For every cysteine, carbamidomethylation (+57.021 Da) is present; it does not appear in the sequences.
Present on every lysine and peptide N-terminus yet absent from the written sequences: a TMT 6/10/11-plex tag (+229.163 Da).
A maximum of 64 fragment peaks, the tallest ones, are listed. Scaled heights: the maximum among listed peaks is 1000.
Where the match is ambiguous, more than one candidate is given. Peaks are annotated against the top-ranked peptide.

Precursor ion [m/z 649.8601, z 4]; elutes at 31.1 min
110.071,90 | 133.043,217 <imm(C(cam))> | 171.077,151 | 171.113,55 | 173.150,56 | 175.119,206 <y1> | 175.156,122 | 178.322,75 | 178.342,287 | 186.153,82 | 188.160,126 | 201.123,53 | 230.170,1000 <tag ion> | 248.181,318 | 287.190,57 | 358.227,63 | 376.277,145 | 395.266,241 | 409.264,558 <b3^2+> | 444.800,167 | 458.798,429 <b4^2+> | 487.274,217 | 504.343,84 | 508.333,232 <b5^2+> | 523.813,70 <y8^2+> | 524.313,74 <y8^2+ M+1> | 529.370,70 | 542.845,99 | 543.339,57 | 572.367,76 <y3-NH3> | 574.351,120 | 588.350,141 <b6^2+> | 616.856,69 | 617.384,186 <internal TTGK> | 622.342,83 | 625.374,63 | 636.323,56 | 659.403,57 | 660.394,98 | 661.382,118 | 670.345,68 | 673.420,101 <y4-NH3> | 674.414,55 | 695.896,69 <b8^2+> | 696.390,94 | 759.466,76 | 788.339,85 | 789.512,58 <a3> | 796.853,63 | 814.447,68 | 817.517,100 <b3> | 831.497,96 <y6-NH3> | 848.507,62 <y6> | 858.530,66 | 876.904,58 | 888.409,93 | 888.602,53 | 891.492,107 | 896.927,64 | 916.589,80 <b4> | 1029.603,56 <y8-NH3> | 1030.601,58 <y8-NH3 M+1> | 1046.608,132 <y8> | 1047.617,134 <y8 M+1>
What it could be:
1. TKEVVCTNCPTGTTGKR, probability 99%
Molecular formula: C100[13C]12H193N28[15N]3O34S2; Intensity explained: 49%; Backbone bonds with an ion: 8 of 16; Protein match: Laminin subunit gamma-1 (LAMC1, P11047); Location: 787-803

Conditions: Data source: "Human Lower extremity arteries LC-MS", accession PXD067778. Source species: Homo sapiens. The study screens proteins in lower extremity arteries from patients with type 2 diabetes and from non-diabetic controls to find therapeutic targets for diabetic vascular complications. Three diabetic and three control artery samples, obtained at amputation, were labelled with a 6-plex TMT and measured together in repeated injections. Sample details: material: lower extremity artery. The protease here was trypsin. Fragmentation was carried out by HCD, with TripleTOF 5600 as the instrument.